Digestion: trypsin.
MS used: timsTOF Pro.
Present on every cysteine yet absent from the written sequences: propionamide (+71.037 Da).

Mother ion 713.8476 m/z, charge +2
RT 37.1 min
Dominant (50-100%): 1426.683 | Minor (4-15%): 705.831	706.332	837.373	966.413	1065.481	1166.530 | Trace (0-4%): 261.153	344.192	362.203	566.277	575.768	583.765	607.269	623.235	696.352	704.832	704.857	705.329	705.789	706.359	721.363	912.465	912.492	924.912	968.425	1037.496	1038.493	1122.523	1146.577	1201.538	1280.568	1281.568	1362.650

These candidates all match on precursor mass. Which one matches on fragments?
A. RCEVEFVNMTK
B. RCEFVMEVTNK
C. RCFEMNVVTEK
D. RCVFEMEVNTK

B
Matching b and y ions: 1 for A, 11 for B, 2 for C and 7 for D.

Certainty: firm
Ion assignments: 261.15: y2, 344.19: y3-H2O, 362.20: y3, 583.77: b9^2, 607.27: b4, 704.83: p-H2O^2, 705.33: p-NH3^2, 705.83: p-NH3^2 isotope, 706.33: b5, 721.36: y6, 837.37: b6, 966.41: b7, 1065.48: b8, 1166.53: b9, 1280.57: b10, 1426.68: p